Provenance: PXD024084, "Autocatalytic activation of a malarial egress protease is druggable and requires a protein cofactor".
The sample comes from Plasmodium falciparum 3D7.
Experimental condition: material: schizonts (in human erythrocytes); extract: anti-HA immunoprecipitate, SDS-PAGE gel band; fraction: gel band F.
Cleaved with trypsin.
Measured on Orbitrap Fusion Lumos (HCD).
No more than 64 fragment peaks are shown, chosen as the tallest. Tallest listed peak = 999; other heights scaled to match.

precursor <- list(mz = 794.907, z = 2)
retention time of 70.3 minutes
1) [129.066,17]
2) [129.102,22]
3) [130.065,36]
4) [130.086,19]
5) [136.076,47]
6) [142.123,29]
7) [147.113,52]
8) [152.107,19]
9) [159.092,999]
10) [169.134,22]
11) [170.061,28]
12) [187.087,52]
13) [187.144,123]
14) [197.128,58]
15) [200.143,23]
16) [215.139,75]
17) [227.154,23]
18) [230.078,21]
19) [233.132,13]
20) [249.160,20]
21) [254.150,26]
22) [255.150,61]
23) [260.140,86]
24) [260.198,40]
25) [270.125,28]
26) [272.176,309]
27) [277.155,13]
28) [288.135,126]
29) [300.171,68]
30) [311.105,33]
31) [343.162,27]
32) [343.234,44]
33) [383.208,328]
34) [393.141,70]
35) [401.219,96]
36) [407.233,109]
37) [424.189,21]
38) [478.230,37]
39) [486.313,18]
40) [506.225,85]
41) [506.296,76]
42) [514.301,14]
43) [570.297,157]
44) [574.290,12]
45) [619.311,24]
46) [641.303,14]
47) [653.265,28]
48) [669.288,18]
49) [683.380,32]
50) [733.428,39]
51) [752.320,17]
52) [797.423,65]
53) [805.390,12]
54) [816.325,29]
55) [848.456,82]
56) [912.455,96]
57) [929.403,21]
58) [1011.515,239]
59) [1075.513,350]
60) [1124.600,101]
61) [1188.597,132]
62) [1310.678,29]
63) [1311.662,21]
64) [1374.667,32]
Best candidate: LTWIYDNIYM[Oxidation]IK
Confidence: confident, 99%
PTMs: oxidation on M10
Elemental formula: C76H113N15O20S
Share of listed intensity explained: 88%
Bond coverage: 10 of 11
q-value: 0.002
Observed mass: 1587.799 Da
Matched peaks: 159.092 imm(W), 1075.513 y8, 383.208 b3-H2O, 272.176 internal-WI-CO, 1011.515 y8-CH4SO, 570.297 y4, 1188.597 y9, 288.135 internal-TW, 187.144 a2, 407.233 y3, 1124.600 y9-CH4SO, 912.455 y7, 401.219 b3, 260.140 internal-TW-CO, 506.225 internal-IYDN, 848.456 y7-CH4SO, 506.296 y4-CH4SO, 215.139 b2, 393.141 internal-YDN, 300.171 internal-WI, 797.423 y6, 197.128 b2-H2O, 147.113 y1, 136.076 imm(Y), 343.234 y3-CH4SO, 260.198 y2, 733.428 y6-CH4SO, 311.105 internal-YM[Oxidation], 1374.667 y10, 683.380 y5, 1310.678 y10-CH4SO, 270.125 internal-TW-H2O, 343.162 internal-DNI, 129.102 y1-H2O, 230.078 internal-DN, 424.189 internal-IYM[Oxidation], 249.160 internal-IY-CO, 130.086 y1-NH3, 514.301 b4, 277.155 internal-IY